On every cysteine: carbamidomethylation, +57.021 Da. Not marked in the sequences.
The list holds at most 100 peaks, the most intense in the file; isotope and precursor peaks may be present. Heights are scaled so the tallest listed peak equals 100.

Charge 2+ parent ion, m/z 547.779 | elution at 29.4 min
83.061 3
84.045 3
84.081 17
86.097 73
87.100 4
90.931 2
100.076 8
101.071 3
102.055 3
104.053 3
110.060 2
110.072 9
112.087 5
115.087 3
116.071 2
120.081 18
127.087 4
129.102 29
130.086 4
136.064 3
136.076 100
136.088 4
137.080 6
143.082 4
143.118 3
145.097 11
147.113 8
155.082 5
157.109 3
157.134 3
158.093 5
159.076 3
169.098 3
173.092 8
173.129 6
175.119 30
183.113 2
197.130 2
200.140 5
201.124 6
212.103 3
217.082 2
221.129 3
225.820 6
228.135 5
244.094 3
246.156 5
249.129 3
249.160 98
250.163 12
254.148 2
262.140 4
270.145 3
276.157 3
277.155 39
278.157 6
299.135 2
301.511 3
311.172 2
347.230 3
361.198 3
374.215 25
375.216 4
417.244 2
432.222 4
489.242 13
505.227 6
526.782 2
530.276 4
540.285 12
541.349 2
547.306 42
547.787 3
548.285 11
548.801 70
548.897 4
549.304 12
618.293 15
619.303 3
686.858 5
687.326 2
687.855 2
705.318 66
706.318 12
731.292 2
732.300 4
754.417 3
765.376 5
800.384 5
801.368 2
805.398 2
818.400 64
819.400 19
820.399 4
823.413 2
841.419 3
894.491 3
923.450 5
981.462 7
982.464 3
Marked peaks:
  175.119 y1+
  246.156 y2+
  374.215 y3+
  489.242 y4+
  705.318 y6+
  818.400 y7+
  981.462 y8+
  277.155 b2+
  157.109 y1-H2O+
  158.093 y1-NH3+
  800.384 y7-H2O+
  801.368 y7-NH3+
  249.160 a2+
  173.129 LS-CO internal
  183.113 LS-H2O internal
  201.124 LS internal
  217.082 SE internal
  244.094 DQ internal
  84.045 immonium E-H2O
  86.097 immonium L/I
  101.071 immonium Q
  102.055 immonium E
  112.087 immonium R-NH3
  136.076 immonium Y
  87.100 immonium L/I M+1
  137.080 immonium Y M+1
  250.163 a2+ M+1
  278.157 b2+ M+1
  375.216 y3+ M+1
  706.318 y6+ M+1
  819.400 y7+ M+1
  820.399 y7+ M+2
  982.464 y8+ M+1
Hits:
#1 LYLSEDQAR [high, 99%]
Chemical formula: C47H75N13O17; Calculated monoisotopic mass: 1093.5404 Da; Share of listed intensity explained: 59%; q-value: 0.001; Protein: Multifunctional oxoglutarate decarboxylase/oxoglutarate dehydrogenase thiamine pyrophosphate-binding subunit/dihydrolipoyllysine-residue succinyltransferase subunit (OGH68_24680, A0ABY6IBF5); Location: 965-973; Observed mass: 1093.543 Da; Residues the ladder does not order: S4-E5

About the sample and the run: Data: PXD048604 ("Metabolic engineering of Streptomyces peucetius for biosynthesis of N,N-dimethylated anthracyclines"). Biological source: Streptomyces peucetius subsp. caesius. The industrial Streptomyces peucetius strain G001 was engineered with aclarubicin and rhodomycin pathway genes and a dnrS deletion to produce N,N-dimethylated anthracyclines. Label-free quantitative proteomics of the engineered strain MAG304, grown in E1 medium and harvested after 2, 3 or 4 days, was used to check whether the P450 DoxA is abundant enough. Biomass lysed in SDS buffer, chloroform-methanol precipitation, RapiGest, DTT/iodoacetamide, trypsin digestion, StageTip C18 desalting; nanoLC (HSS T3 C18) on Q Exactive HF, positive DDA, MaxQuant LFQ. Proteolysis: trypsin. The instrument in this experiment was Q Exactive HF; ions were fragmented by HCD.